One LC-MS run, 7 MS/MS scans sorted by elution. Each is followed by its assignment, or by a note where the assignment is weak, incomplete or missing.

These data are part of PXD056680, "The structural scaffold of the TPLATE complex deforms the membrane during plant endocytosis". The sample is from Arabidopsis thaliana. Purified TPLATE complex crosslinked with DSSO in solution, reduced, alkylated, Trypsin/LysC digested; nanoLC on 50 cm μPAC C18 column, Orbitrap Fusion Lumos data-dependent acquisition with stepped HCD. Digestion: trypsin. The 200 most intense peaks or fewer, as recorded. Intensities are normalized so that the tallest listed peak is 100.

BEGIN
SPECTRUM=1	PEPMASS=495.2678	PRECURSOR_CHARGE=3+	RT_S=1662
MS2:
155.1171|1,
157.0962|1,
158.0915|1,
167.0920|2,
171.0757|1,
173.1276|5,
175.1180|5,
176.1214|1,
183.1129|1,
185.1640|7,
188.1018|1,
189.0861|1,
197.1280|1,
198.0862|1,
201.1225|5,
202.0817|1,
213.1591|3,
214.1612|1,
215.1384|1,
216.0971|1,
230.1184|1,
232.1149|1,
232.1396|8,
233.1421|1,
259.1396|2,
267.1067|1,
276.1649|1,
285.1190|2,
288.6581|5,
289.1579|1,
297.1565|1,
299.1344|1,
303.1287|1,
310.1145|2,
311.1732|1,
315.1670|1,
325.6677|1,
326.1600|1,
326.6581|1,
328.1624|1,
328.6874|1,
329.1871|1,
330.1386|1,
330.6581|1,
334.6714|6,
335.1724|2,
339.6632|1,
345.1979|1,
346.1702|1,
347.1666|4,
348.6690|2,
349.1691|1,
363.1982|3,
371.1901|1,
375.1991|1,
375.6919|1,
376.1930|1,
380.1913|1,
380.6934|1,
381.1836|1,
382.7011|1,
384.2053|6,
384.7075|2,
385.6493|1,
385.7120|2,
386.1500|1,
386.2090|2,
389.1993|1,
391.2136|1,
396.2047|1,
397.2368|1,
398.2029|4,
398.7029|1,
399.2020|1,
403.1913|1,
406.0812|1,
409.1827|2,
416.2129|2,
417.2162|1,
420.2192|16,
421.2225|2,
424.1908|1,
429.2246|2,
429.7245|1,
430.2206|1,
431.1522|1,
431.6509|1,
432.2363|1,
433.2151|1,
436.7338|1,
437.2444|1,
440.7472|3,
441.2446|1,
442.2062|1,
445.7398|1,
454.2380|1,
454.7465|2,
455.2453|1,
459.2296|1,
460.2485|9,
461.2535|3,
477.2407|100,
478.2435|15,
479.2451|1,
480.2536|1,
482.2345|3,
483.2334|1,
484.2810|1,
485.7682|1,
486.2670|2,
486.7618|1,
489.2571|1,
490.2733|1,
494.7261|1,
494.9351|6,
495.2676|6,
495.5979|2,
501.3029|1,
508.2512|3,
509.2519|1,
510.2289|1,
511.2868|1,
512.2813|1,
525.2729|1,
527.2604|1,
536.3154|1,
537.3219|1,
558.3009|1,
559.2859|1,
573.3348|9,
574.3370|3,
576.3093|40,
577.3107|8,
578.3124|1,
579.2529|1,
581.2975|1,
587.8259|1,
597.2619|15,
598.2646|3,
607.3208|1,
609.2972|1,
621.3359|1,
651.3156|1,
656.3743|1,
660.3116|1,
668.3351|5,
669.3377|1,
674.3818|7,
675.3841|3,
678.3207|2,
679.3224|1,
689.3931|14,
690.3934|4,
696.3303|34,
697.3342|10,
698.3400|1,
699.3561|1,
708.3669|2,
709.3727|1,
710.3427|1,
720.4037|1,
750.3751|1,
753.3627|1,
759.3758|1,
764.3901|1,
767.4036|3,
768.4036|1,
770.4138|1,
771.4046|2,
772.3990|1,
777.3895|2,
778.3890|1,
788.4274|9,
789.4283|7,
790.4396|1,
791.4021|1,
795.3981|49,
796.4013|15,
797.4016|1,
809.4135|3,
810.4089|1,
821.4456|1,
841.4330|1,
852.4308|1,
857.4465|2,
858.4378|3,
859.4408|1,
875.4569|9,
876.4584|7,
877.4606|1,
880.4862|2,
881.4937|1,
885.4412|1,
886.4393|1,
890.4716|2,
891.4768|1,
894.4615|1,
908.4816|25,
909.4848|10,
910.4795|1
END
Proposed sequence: STVH(cam)DVVLVGGSTR
Confidence: 0.60
Runners-up: (cam)-STVHDVVLVGGSTR (prob. 0.15)
Too few site-determining ions to place the modification firmly.
What each peak is, taking the likeliest candidate: 157.0962: int(VG) | 158.0915: y1-NH3 | 171.0757: b2-H2O | 173.1276: int(TV-CO) | 175.1180: y1 | 176.1214: y1 13C | 183.1129: int(TV-H2O) | 185.1640: int(VL-CO) | 189.0861: b2 | 201.1225: int(TV) | 202.0817: int(GGS) | 213.1591: int(VL) | 214.1612: int(VL) 13C | 230.1184: y5-H2O++ | 259.1396: y2-NH3 | 276.1649: y2 | 288.6581: y6++ | 289.1579: y6++ 13C | 299.1344: b5++ | 303.1287: int(GGST) | 310.1145: int(H(cam)D) | 339.6632: b6-H2O++ | 345.1979: y7++ | 346.1702: y3-NH3 | 348.6690: b6++ | 349.1691: b6++ 13C | 363.1982: y3 | 389.1993: b7-H2O++ | 398.2029: b7++ | 398.7029: b7++ 13C | 399.2020: b7++ 13C2 | 403.1913: y4-NH3 | 409.1827: int(VH(cam)D) | 420.2192: y4 | 421.2225: y4 13C | 445.7398: b8-H2O++ | 454.2380: a4 | 454.7465: b8++ | 455.2453: b8++ 13C | 459.2296: y5-H2O | 477.2407: y5 | 478.2435: y5 13C | 479.2451: y5 13C2 | 482.2345: b4 | 483.2334: b4 13C | 495.2676: precursor+++ | 495.5979: precursor+++ 13C | 508.2512: int(VH(cam)DV) | 509.2519: int(VH(cam)DV) 13C | 510.2289: int(TVH(cam)D) | 558.3009: y6-H2O | 559.2859: y6-NH3 | 576.3093: y6 | 577.3107: y6 13C | 578.3124: y6 13C2 | 579.2529: b5-H2O | 597.2619: b5 | 598.2646: b5 13C | 668.3351: a6 | 669.3377: a6 13C | 678.3207: b6-H2O | 679.3224: b6-H2O 13C | 689.3931: y7 | 690.3934: y7 13C | 696.3303: b6 | 697.3342: b6 13C | 698.3400: b6 13C2 | 767.4036: a7 | 768.4036: a7 13C | 777.3895: b7-H2O | 778.3890: b7-H2O 13C | 795.3981: b7 | 796.4013: b7 13C | 797.4016: b7 13C2 | 880.4862: a8 | 881.4937: a8 13C | 890.4716: b8-H2O | 891.4768: b8-H2O 13C | 908.4816: b8 | 909.4848: b8 13C

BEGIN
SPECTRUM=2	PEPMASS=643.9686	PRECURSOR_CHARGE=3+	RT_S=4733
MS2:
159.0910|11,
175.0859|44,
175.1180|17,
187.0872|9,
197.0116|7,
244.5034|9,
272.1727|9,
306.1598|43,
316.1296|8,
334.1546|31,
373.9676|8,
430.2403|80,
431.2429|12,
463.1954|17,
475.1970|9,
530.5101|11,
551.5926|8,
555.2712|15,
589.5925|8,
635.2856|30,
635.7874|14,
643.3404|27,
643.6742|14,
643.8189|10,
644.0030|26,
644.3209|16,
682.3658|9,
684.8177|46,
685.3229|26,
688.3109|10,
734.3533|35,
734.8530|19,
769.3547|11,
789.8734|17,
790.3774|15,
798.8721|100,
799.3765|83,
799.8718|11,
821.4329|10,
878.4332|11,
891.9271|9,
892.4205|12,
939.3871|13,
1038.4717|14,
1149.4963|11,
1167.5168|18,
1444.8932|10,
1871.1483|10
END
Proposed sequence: FWEVVC(cam)AEH(cam)GIDPTGR
Confidence: 0.55
Runners-up: FWEVVC(cam)AE(cam)HGIDPTGR (prob. 0.10); FWEVVC(cam)AEHGID(cam)PTGR (prob. 0.05)
Too few site-determining ions to place the modification firmly.
What each peak is, taking the likeliest candidate: 159.0910: Imm-W | 175.1180: y1 | 306.1598: a2 | 316.1296: int(WE) | 334.1546: b2 | 430.2403: y4 | 431.2429: y4 13C | 463.1954: b3 | 555.2712: y10++ | 635.2856: y11++ | 635.7874: y11++ 13C | 684.8177: y12++ | 685.3229: y12++ 13C | 734.3533: y13++ | 734.8530: y13++ 13C | 789.8734: y14-H2O++ | 790.3774: y14-H2O++ 13C | 798.8721: y14++ | 799.3765: y14++ 13C | 799.8718: y14++ 13C2 | 891.9271: y15++ | 892.4205: y8-NH3

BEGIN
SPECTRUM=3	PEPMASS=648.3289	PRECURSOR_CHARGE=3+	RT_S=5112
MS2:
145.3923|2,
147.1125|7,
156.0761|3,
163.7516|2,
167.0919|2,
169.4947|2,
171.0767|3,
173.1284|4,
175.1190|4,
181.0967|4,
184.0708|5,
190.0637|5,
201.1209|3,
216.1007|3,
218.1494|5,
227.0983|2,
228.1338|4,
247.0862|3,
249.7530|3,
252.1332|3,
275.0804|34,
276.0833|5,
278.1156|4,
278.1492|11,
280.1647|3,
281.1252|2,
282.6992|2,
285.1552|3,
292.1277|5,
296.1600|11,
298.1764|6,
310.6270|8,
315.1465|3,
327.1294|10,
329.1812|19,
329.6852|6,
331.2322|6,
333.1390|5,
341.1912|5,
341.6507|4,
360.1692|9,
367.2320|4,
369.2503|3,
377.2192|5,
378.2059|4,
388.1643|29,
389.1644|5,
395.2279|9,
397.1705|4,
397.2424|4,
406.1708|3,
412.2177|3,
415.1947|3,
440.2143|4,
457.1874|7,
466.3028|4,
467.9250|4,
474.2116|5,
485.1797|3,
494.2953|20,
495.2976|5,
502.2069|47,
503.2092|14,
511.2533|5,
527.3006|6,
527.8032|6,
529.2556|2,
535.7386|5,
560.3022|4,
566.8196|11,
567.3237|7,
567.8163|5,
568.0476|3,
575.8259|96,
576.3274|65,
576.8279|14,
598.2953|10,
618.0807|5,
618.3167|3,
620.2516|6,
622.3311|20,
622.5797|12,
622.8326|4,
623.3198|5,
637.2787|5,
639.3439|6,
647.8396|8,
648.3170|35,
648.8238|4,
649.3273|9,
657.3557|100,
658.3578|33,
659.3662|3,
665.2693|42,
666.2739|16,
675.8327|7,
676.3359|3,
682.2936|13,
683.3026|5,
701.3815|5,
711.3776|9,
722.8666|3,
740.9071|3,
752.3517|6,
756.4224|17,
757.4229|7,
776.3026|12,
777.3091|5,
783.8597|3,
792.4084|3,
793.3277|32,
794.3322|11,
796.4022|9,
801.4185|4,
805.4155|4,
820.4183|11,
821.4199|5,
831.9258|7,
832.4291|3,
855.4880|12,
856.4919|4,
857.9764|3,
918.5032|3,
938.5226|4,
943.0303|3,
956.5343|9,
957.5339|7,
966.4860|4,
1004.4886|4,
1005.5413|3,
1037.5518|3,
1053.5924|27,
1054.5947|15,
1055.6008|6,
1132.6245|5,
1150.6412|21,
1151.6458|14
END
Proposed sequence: (cam)-C(cam)GINYQPPTVVPGGDLAK
Confidence: 0.75
What each peak is: 147.1125: y1 | 190.0637: a1 | 201.1209: y2-NH3 | 218.1494: y2 | 228.1338: int(IN) | 247.0862: a2 | 275.0804: b2 | 276.0833: b2 13C | 278.1492: int(PPT-H2O) | 280.1647: int(PTV-H2O) | 285.1552: int(GIN) | 292.1277: int(YQ) | 296.1600: int(PPT) | 298.1764: int(PTV) | 327.1294: int(PGGD) | 329.1812: y7++ | 329.6852: y7++ 13C | 331.2322: y3 | 360.1692: a3 | 388.1643: b3 | 389.1644: b3 13C | 395.2279: int(PPTV) | 397.2424: int(PTVV) | 406.1708: int(NYQ) | 440.2143: int(PGGDL) | 474.2116: a4 | 485.1797: b4-NH3 | 494.2953: int(PPTVV) | 495.2976: int(PPTVV) 13C | 502.2069: b4 | 503.2092: b4 13C | 511.2533: int(PGGDLA) | 527.3006: y11++ | 527.8032: y11++ 13C | 560.3022: y6 | 566.8196: y12-H2O++ | 567.3237: y12-H2O++ 13C | 575.8259: y12++ | 576.3274: y12++ 13C | 576.8279: y12++ 13C2 | 637.2787: a5 | 639.3439: y7-H2O | 657.3557: y7 | 658.3578: y7 13C | 659.3662: y7 13C2 | 665.2693: b5 | 666.2739: b5 13C | 756.4224: y8 | 757.4229: y8 13C | 776.3026: b6-NH3 | 777.3091: b6-NH3 13C | 793.3277: b6 | 794.3322: b6 13C | 855.4880: y9 | 856.4919: y9 13C | 938.5226: y10-H2O | 956.5343: y10 | 957.5339: y10 13C | 1053.5924: y11 | 1054.5947: y11 13C | 1055.6008: y11 13C2 | 1132.6245: y12-H2O | 1150.6412: y12 | 1151.6458: y12 13C

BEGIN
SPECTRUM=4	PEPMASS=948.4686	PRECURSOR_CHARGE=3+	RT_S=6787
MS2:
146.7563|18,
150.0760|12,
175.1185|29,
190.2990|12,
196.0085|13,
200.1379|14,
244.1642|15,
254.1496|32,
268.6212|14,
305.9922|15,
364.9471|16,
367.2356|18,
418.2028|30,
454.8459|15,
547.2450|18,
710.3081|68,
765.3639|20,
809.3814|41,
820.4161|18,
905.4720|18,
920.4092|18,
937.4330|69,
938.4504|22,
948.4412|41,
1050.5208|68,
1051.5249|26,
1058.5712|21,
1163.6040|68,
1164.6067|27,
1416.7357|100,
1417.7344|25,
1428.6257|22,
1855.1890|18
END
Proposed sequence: KEQVFSTYSDNQPGVLIQVYEGE(cam)R
Confidence: 0.35
What each peak is: 175.1185: y1 | 254.1496: int(PGV) | 367.2356: int(PGVL) | 418.2028: y3 | 547.2450: y4 | 710.3081: y5 | 809.3814: y6 | 820.4161: b7 | 920.4092: y7-NH3 | 937.4330: y7 | 1050.5208: y8 | 1051.5249: y8 13C | 1163.6040: y9 | 1164.6067: y9 13C | 1416.7357: y12 | 1417.7344: y12 13C

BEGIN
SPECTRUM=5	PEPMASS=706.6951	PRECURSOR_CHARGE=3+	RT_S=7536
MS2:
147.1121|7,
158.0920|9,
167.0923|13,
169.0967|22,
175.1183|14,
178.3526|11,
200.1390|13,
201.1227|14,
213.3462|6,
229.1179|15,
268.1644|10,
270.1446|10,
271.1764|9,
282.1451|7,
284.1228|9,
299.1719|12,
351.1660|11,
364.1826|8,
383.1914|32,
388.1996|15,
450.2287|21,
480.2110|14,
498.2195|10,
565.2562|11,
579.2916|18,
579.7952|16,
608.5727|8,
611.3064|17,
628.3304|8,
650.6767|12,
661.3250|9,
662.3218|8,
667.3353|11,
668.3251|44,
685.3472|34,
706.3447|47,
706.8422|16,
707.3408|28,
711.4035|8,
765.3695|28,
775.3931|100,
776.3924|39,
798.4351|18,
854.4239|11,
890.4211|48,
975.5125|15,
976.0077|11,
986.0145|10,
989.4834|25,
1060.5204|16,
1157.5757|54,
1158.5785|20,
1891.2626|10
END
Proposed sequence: (cam)-QISELGIYPAVDPLDSTSR
Confidence: 0.55
What each peak is: 158.0920: a1 | 169.0967: int(PA) | 175.1183: y1 | 201.1227: int(IS) | 229.1179: int(LD) | 268.1644: int(PAV) | 271.1764: a2 | 282.1451: b2-NH3 | 299.1719: b2 | 383.1914: int(PAVD) | 388.1996: y7++ | 450.2287: y4 | 498.2195: b4-NH3 | 565.2562: y5 | 579.2916: y11++ | 579.7952: y11++ 13C | 611.3064: b5-NH3 | 628.3304: b5 | 667.3353: b6-H2O | 668.3251: b6-NH3 | 685.3472: b6 | 775.3931: y7 | 776.3924: y7 13C | 798.4351: b7 | 890.4211: y8 | 989.4834: y9 | 1060.5204: y10 | 1157.5757: y11 | 1158.5785: y11 13C

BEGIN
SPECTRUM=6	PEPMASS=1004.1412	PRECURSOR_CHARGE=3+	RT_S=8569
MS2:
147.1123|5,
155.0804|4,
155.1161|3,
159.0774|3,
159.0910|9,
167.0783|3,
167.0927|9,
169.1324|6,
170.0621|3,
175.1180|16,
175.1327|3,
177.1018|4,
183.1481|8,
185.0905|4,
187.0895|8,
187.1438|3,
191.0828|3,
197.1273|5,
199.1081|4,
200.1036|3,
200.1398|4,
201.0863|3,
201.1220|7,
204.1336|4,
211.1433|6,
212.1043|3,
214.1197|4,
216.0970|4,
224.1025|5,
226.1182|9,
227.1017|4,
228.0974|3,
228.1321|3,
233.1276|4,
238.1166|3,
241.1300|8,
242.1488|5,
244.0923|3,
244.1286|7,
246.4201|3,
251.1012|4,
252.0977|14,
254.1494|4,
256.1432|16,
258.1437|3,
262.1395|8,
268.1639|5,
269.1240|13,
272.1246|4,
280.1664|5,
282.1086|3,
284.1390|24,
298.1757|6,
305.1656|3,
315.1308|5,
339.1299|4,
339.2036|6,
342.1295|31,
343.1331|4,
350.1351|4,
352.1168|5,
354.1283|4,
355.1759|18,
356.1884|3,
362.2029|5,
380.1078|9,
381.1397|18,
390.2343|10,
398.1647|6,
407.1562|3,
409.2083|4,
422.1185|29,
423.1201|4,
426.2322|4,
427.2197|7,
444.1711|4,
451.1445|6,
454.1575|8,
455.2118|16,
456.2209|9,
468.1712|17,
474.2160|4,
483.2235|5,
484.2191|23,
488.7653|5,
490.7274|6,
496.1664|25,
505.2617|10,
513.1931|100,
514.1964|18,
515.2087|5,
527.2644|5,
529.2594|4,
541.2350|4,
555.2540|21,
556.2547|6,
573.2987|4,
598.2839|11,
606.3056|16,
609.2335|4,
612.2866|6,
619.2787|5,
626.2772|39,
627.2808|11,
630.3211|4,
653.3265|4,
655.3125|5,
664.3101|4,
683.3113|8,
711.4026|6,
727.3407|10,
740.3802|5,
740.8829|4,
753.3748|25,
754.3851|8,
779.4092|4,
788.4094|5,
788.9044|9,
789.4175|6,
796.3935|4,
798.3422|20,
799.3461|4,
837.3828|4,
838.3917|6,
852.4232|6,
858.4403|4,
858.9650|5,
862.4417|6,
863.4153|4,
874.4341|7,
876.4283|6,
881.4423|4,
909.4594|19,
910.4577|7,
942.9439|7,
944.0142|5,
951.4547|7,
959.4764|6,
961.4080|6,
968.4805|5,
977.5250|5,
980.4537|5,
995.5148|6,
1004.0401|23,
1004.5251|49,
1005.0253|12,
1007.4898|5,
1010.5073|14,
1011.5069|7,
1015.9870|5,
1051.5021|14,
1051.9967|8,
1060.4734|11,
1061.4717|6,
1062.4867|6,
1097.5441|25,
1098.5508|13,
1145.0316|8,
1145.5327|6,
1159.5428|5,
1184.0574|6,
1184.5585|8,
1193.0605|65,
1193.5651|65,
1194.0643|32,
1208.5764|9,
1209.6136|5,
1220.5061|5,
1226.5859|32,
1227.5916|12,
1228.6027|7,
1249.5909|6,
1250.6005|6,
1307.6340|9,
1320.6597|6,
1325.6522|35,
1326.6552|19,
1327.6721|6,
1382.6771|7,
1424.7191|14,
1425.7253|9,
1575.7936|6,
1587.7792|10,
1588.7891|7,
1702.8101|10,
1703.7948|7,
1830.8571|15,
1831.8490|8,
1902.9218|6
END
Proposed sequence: (cam)-NPEDIPWAEAGADYVVESTGVFTDKDK
Confidence: 0.65
What each peak is: 147.1123: y1 | 159.0774: int(TG) | 159.0910: Imm-W | 183.1481: int(IP-CO) | 199.1081: int(PE-CO) | 200.1036: int(AGA) | 201.0863: int(AE) | 211.1433: int(IP) | 227.1017: int(PE) | 241.1300: a2 | 244.0923: int(GAD) | 244.1286: y2-H2O | 252.0977: b2-NH3 | 256.1432: int(PW-CO) | 258.1437: int(TGV) | 262.1395: y2 | 269.1240: b2 | 272.1246: int(AEA) | 284.1390: int(PW) | 315.1308: int(AGAD) | 342.1295: int(PED) | 343.1331: int(PED) 13C | 350.1351: int(ADY) | 355.1759: int(PWA) | 362.2029: int(YVV) | 381.1397: b3-NH3 | 390.2343: y3 | 398.1647: b3 | 407.1562: int(GADY) | 455.2118: int(PEDI) | 484.2191: int(PWAE) | 496.1664: b4-NH3 | 505.2617: y4 | 513.1931: b4 | 514.1964: b4 13C | 555.2540: int(PWAEA) | 556.2547: int(PWAEA) 13C | 598.2839: a5 | 606.3056: y5 | 626.2772: b5 | 627.2808: b5 13C | 753.3748: y6 | 754.3851: y6 13C | 909.4594: y8 | 910.4577: y8 13C | 942.9439: y18-NH3++ | 951.4547: y18++ | 980.4537: b8 | 1010.5073: y9 | 1011.5069: y9 13C | 1015.9870: y19++ | 1051.5021: y20++ | 1051.9967: y20++ 13C | 1097.5441: y10 | 1098.5508: y10 13C | 1184.0574: y22-H2O++ | 1184.5585: y22-H2O++ 13C | 1193.0605: y22++ | 1193.5651: y22++ 13C | 1194.0643: y22++ 13C2 | 1208.5764: y11-H2O | 1220.5061: b11-NH3 | 1226.5859: y11 | 1227.5916: y11 13C | 1228.6027: y11 13C2 | 1249.5909: y23++ | 1307.6340: y12-H2O | 1325.6522: y12 | 1326.6552: y12 13C | 1424.7191: y13 | 1425.7253: y13 13C | 1587.7792: y14 | 1588.7891: y14 13C | 1702.8101: y15 | 1830.8571: y17 | 1831.8490: y17 13C

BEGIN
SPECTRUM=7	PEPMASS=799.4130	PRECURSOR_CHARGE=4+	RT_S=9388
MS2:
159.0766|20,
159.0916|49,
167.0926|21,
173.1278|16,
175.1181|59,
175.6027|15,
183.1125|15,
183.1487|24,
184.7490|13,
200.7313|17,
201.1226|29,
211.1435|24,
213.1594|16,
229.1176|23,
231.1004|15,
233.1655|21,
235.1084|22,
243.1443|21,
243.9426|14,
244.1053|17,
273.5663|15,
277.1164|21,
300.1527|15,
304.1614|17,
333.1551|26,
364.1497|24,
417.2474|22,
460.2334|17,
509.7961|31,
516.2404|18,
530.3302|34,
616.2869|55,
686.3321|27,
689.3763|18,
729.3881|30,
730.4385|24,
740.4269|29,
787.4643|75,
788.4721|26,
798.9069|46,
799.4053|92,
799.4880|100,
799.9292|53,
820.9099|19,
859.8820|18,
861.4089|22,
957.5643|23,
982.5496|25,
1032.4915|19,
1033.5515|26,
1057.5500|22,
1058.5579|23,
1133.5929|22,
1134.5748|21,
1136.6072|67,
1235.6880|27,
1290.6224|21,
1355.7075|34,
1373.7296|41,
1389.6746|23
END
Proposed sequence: LADNC(cam)TGLQGFLVFNAVGGGTGSGLGSLLLER as its M+1 isotope
Confidence: 0.85
Calculated mass: 3192.6237 Da; Matched intensity: 26%; Stretches of unproven order: L1-D3, N4-L12, F14-V17, G18-S23, G24-L25, S27-L28
What each peak is: 175.1181: y1 | 300.1527: b3 | 304.1614: y2 | 333.1551: int(QGF) | 417.2474: y3 | 530.3302: y4 | 730.4385: y6 | 787.4643: y7 | 788.4721: y7 13C | 957.5643: y9 | 1290.6224: b12 | 1355.7075: y15-H2O | 1373.7296: y15 | 1389.6746: b13